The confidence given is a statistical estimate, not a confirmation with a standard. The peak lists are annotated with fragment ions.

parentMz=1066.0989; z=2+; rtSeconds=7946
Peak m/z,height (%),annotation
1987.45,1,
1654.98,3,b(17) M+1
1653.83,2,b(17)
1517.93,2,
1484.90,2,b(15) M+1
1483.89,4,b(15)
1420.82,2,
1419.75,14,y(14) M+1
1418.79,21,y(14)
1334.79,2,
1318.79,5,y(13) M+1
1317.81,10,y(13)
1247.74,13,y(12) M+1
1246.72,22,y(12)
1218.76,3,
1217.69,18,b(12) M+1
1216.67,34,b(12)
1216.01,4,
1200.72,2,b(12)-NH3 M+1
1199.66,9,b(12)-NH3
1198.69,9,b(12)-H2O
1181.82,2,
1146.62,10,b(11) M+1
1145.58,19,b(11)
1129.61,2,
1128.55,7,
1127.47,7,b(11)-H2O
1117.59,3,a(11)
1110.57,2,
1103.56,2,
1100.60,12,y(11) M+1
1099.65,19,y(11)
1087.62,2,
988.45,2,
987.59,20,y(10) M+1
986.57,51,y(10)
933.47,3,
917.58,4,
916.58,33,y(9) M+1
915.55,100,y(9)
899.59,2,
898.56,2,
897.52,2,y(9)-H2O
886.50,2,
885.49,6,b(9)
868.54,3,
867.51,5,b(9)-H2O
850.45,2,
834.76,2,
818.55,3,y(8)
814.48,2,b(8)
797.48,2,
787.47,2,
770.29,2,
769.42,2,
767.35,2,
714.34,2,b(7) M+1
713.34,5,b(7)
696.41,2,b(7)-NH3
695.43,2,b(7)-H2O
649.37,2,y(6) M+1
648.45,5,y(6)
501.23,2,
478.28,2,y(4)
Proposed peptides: {"LVEASNVTAFLAPGIGISMIK": "99%"}
PTMs: none | Elemental formula: C97H163N23O28S | Share of listed intensity explained: 88% | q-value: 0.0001 | Protein: Outer membrane protein beta-barrel domain-containing protein (Bd3340, Q6MI35) | Species: Bdellovibrio bacteriovorus

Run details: Conditions of this sample: organism: Bdellovibrio bacteriovorus; material: cells; extract: sucrose gradient top fraction (soluble cytosolic proteins); method: LTQ Orbitrap Velos, CID, 120 min stepped gradient. Cleaved with trypsin. Fragmentation method: CID. Fragment masses are of low resolution, good to about 0.5 m/z.